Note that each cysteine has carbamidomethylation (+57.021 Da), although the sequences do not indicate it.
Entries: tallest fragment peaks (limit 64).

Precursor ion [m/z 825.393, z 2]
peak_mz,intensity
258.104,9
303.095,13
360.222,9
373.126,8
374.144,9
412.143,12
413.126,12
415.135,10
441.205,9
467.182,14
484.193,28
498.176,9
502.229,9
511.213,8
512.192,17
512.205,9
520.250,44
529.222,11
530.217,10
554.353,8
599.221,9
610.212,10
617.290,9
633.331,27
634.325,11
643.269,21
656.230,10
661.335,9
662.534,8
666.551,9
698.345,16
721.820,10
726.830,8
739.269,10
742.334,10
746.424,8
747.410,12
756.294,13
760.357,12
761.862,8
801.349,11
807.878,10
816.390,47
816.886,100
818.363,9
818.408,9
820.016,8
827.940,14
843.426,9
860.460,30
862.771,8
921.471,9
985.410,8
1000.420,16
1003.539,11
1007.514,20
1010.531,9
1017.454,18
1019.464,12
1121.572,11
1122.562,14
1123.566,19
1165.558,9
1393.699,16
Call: QEGDVNFNLICNVK
Certainty: 99%
Molecular formula: C70H112N20O24S
Theoretical neutral mass: 1648.7879 Da
Share of listed intensity explained: 48%
Stretches of unproven order: Q1-E2, G3-V5, N12-K14
Peak annotations: 258.10 (b2); 360.22 (y3); 374.14 (int(CNV)); 412.14 (b4-H2O); 413.13 (b4-NH3); 511.21 (b5-H2O); 512.19 (b5-NH3); 520.25 (y4); 529.22 (b5); 633.33 (y5); 643.27 (b6); 746.42 (y6); 816.39 (precursor-H2O++); 816.89 (precursor-NH3++); 843.43 (y7-NH3); 860.46 (y7); 1000.42 (b9-NH3); 1007.51 (y8); 1017.45 (b9); 1121.57 (y9)

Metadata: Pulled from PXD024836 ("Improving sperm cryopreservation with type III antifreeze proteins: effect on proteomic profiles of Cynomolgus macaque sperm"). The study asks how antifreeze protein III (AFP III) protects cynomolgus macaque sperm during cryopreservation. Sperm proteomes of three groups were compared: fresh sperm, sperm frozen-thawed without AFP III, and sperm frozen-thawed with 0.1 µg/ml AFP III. Sample conditions: organism: Macaca fascicularis; material: sperm. Digestion: trypsin. Instrument: timsTOF Pro.